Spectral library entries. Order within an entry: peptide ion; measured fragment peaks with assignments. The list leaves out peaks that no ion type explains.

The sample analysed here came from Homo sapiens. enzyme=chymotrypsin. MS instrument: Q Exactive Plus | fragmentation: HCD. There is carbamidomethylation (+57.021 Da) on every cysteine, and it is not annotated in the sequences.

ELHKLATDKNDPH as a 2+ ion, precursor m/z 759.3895
110.071	23	H immonium
156.077	28	y1
235.119	30	y2-H2O
253.129	100	y2
266.161	10	int(HK)
362.182	10	b3-H2O
380.192	21	b3
490.280	6	b4-H2O
508.286	12	b4
603.358	8	b5-H2O
610.297	7	y5
621.370	9	b5
638.324	13	y11(2+)
692.402	7	b6
750.394	14	precursor-H2O(2+)
750.875	13	precursor-NH3(2+)
826.369	8	y7
897.410	16	y8
1010.492	20	y9
1138.572	9	y10
1247.643	15	b11-H2O
1248.626	10	b11-NH3
1265.654	43	b11
Confidence in the match: confident, 99%

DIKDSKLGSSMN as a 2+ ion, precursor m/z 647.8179
104.053	16	M immonium
133.061	64	y1
201.123	100	a2
229.118	22	b2
264.100	22	y2
472.240	24	b4
525.249	38	y10-NH3(2+)
533.763	84	y10(2+)
581.790	19	b11(2+)
590.307	31	y11(2+)
638.820	14	precursor-H2O(2+)
639.305	41	precursor-NH3(2+)
800.444	13	b7
823.399	27	y8
921.397	15	y9-NH3
938.422	74	y9
1066.520	30	y10
Confidence in the match: confident, 99%

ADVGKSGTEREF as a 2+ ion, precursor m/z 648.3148
120.081	8	F immonium
159.076	5	a2
186.124	43	int(GK)
187.071	11	b2
285.191	7	int(VGK)
286.139	5	b3
343.160	6	b4
451.229	6	y3
471.254	4	b5
477.237	13	y8(2+)
496.742	5	y9-H2O(2+)
505.748	38	y9(2+)
546.277	6	y10-H2O(2+)
555.282	62	y10(2+)
558.288	4	b6
565.777	6	b11(2+)
612.796	9	y11(2+)
639.308	12	precursor-H2O(2+)
681.321	5	y5
738.339	30	y6
807.362	5	y7-H2O
825.372	100	y7
953.465	13	y8
1010.489	37	y9
Confidence in the match: confident, 99%

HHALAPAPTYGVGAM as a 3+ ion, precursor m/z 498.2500
104.053	31	M immonium
110.072	22	H immonium
129.102	61	int(GV-CO)
136.076	56	Y immonium
150.058	100	y1
157.097	9	int(GV)
199.108	9	int(PT)
221.094	15	y2
275.124	16	b2
349.692	8	b7(2+)
419.191	9	int(PTYG)
439.735	14	b9-H2O(2+)
448.742	10	b9(2+)
459.245	13	b4
521.267	10	b10-H2O(2+)
530.282	53	b5
558.781	24	b11(2+)
698.373	42	b7
878.461	10	b9-H2O
1116.554	10	b11
Confidence in the match: confident, 99%

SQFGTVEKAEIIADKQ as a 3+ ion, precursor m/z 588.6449
102.055	11	E immonium
120.081	15	F immonium
130.050	12	y1-NH3
147.076	23	y1
188.103	7	a2
199.071	14	b2-NH3
216.098	100	b2
244.129	22	int(DK)
275.171	23	y2
315.165	10	int(ADK)
363.166	7	b3
390.199	14	y3
461.235	29	y4
574.319	18	y5
687.402	9	y6
701.383	19	y13(2+)
765.910	6	y14-H2O(2+)
766.412	7	y14-H2O(2+) 13C
774.916	34	y14(2+)
887.483	10	y8
1015.574	7	y9
1144.624	7	y10
Confidence in the match: confident, 99%

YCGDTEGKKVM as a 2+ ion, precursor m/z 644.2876
133.043	5	C(cam) immonium
136.076	100	Y immonium
150.058	13	y1
186.124	13	int(GK)
249.126	16	y2
296.106	20	a2
324.101	51	b2
333.086	9	int(CGD)
377.222	14	y3
496.150	9	b4
520.229	12	b9(2+)
553.749	5	y10-H2O(2+)
554.248	7	y10-NH3(2+)
560.759	6	b10-H2O(2+)
562.338	13	y5
562.757	43	y10(2+)
569.763	34	b10(2+)
635.278	7	precursor-H2O(2+)
691.379	6	y6
792.427	16	y7
907.456	6	y8
946.469	6	y9-H2O
964.475	59	y9
1039.453	13	b9
1124.506	12	y10
Confidence in the match: confident, 99%